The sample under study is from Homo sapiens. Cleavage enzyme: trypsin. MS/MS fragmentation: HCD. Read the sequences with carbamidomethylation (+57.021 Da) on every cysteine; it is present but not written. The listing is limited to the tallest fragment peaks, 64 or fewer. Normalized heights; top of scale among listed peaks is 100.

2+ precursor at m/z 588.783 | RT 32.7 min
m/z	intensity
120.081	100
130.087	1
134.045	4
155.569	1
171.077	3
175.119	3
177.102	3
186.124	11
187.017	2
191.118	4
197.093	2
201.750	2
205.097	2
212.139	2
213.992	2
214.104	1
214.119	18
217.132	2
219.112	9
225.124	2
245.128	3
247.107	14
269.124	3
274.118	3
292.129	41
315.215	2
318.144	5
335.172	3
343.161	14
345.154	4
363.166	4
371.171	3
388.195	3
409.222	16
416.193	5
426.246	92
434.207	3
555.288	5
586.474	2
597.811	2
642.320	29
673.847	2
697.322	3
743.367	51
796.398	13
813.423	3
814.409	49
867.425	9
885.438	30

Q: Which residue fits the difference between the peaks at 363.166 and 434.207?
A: The spacing comes out at 71.041. That corresponds to alanine (A), residue mass 71.037.

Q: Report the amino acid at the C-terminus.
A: Arginine, written R.

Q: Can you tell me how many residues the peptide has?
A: 12 amino acid residues.

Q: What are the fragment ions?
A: 175.119 -> y1 | 426.246 -> y4 | 555.288 -> y5 | 642.320 -> y6 | 743.367 -> y7 | 814.409 -> y8 | 885.438 -> y9 | 292.129 -> b3 | 363.166 -> b4 | 434.207 -> b5 | 409.222 -> y4-NH3 | 796.398 -> y8-H2O | 867.425 -> y9-H2O | 274.118 -> b3-H2O | 345.154 -> b4-H2O | 416.193 -> b5-H2O | 335.172 -> a4 | 177.102 -> internal-GF-CO | 191.118 -> internal-FA-CO | 205.097 -> internal-GF | 219.112 -> internal-FA | 120.081 -> immonium F

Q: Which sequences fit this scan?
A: SGFAATSQ[Deamidated]PGPR (strong)

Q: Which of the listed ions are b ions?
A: b3, b4 and b5.